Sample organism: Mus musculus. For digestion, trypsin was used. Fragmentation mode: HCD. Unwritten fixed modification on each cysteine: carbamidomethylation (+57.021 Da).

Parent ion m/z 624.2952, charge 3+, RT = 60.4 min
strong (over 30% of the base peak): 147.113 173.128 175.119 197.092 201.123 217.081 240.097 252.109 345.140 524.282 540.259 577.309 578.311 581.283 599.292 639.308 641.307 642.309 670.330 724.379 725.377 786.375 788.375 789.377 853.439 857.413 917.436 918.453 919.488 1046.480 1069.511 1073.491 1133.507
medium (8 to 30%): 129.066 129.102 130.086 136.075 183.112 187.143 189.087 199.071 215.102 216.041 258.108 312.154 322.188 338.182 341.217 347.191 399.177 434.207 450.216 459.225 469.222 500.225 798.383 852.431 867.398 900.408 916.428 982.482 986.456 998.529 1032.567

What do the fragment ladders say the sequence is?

Neutral precursor mass: 1869.864 Da, from m/z 624.2952 at charge 3+.

y series, read from the C-terminus, beginning at water plus a proton (19.018):
y1 175.119: +156.101 = R
y2 338.182: +163.063 = Y
y4 524.282: +186.100 = a gap, perhaps S + V
y5 639.308: +115.026 = D
y6 786.375: +147.067 = F
y7 857.413: +71.038 = A
y8 986.456: +129.043 = E
y9 1073.491: +87.035 = S
Interval from the last y ion to the full peptide (MH+): 797.38 = a gap (residues unknown)

b ions read from the N-terminal end; the starting point is a proton (1.007):
b2 252.109: +251.102 = a gap, perhaps H + N
b3 399.177: +147.068 = F
b4 500.225: +101.048 = T
b5 599.292: +99.067 = V
b6 670.330: +71.038 = A
b7 798.383: +128.053 = Q

Sequence with mass gaps: (251.102 Da)FTVAQSEAFD(186.100 Da)YR.

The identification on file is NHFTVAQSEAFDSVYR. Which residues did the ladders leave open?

NH weighs 251.102, for the gap of 251.102.
SV weighs 186.100, for the gap of 186.100.
Peptide mass: 1869.865 Da (calculated).

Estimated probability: 99%
Peak labels:
y1+: 175.12
y2+: 338.18
y4+: 524.28
y5+: 639.31
y6+: 786.38
y7+: 857.41
y8+: 986.46
y9+: 1073.49
b2+: 252.11
b3+: 399.18
b4+: 500.23
b5+: 599.29
b6+: 670.33
b7+: 798.38
b5-H2O+: 581.28
b8-H2O++: 434.21
int(QSE): 345.14
immonium Y: 136.08